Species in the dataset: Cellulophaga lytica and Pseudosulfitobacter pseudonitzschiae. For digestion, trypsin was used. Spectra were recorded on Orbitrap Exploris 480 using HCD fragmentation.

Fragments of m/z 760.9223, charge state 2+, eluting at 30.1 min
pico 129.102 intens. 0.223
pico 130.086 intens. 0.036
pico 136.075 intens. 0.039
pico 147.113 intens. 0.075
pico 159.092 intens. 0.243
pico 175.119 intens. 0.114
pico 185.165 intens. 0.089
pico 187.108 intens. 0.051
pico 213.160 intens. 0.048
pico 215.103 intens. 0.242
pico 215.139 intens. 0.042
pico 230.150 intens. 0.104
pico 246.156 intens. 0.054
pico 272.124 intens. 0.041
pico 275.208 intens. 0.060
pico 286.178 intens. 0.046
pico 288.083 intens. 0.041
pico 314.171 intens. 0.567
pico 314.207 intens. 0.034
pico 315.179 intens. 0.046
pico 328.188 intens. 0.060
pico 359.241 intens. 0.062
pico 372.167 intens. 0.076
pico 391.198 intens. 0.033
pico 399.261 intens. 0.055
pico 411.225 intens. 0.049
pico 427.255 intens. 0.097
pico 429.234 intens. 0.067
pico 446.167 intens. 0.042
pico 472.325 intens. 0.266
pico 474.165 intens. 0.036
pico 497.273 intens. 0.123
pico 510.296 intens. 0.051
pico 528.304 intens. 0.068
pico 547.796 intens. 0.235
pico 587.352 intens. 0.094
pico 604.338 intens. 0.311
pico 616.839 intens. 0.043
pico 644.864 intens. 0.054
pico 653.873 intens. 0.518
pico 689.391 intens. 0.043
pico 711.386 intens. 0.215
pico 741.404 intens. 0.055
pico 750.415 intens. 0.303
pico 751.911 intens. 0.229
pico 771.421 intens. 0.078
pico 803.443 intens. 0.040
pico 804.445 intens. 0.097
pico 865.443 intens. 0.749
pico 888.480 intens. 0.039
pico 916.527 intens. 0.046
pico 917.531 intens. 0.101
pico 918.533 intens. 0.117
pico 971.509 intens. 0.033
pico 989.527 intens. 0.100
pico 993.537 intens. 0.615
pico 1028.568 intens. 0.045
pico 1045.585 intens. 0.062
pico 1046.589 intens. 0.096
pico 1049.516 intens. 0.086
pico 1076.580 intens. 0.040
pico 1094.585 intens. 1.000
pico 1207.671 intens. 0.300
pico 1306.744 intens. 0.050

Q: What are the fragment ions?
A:
  175.119 y(1) +R
  246.156 y(2) +A
  359.241 y(3) +I
  472.325 y(4) +I
  587.352 y(5) +D
  750.415 y(6) +Y
  865.443 y(7) +D
  993.537 y(8) +K
  497.273 y(8)++
  1094.585 y(9) +T
  547.796 y(9)++
  1207.671 y(10) +L
  604.338 y(10)++
  1306.744 y(11) +V
  653.873 y(11)++
  711.386 y(12)++ +D
  215.103 b(2) +VD
  314.171 b(3) +V
  427.255 b(4) +L
  528.304 b(5) +T
  771.421 b(7) +KD
  1049.516 b(9) +YD
  1076.580 y(9)-H2O
  644.864 y(11)-H2O++
  510.296 b(5)-H2O
  187.108 a(2)
  286.178 a(3)
  399.261 a(4)
  751.911 prec-H2O++
  185.165 internal VL-CO
  213.160 internal VL
  215.139 internal LT
  230.150 internal TK
  314.207 internal VLT
  328.188 internal DVL
  429.234 internal DVLT
  136.075 imm(Y)

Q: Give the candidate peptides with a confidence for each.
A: VDVLTKDYDIIAR
Reliability: firm, 99%
Not ruled out: n/a

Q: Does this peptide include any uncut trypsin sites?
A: The enzyme failed to cut after K6, giving a count of 1.

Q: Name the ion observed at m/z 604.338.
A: m/z 604.338 is labelled y(10)++, which refers to the last 10 residues (LTKDYDIIAR), charge 2+.

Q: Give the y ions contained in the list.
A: y1, y2, y3, y4, y5, y6, y7, y8, y9, y10, y11 and y12.